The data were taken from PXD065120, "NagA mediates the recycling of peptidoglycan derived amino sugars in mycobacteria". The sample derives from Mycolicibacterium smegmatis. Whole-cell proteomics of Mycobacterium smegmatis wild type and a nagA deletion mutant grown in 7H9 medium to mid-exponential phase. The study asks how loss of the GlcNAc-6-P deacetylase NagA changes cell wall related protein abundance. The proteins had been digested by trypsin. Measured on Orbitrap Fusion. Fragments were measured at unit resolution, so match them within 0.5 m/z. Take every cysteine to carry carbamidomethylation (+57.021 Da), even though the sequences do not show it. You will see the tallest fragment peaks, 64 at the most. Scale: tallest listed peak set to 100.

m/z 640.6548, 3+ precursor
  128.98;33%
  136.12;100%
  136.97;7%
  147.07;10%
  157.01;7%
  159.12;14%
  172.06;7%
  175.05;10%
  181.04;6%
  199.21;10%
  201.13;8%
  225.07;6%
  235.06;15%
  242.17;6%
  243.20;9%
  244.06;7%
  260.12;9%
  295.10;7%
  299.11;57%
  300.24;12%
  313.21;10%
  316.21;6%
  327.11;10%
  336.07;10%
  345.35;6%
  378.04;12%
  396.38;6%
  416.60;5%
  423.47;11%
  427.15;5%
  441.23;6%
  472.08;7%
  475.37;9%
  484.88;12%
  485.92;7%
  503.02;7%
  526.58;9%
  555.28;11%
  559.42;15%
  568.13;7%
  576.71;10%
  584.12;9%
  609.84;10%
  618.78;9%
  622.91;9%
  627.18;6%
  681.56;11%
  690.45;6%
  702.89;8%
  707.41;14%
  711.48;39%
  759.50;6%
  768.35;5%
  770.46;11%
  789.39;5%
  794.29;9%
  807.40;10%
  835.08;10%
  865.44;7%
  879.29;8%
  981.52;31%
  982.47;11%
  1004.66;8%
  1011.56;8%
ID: YYGDPTNKPNPNLGEIK (99%)
Mods: none | Formula: C86H130N22O28 | Calculated mass: 1918.9425 Da | Precursor error: +0.0 ppm | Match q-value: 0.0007 | Observed mass: 1918.943 Da
Peaks accounted for:
  128.98;33% y1-H2O
  136.12;100% immonium Y
  136.97;7% ?
  147.07;10% y1
  157.01;7% ?
  159.12;14% ?
  172.06;7% ?
  175.05;10% ?
  181.04;6% ?
  199.21;10% ?
  201.13;8% ?
  225.07;6% ?
  235.06;15% ?
  242.17;6% y2-H2O
  243.20;9% y2-NH3
  244.06;7% ?
  260.12;9% y2
  295.10;7% ?
  299.11;57% a2
  300.24;12% ?
  313.21;10% ?
  316.21;6% ?
  327.11;10% b2
  336.07;10% ?
  345.35;6% ?
  378.04;12% ?
  396.38;6% ?
  416.60;5% ?
  423.47;11% ?
  427.15;5% ?
  441.23;6% ?
  472.08;7% ?
  475.37;9% ?
  484.88;12% ?
  485.92;7% ?
  503.02;7% ?
  526.58;9% ?
  555.28;11% y10++
  559.42;15% y5
  568.13;7% ?
  576.71;10% ?
  584.12;9% ?
  609.84;10% ?
  618.78;9% ?
  622.91;9% ?
  627.18;6% ?
  681.56;11% b12++
  690.45;6% ?
  702.89;8% ?
  707.41;14% ?
  711.48;39% y13++
  759.50;6% ?
  768.35;5% ?
  770.46;11% y7
  789.39;5% ?
  794.29;9% b7-NH3
  807.40;10% ?
  835.08;10% ?
  865.44;7% ?
  879.29;8% ?
  981.52;31% y9
  982.47;11% y9 isotope
  1004.66;8% ?
  1011.56;8% ?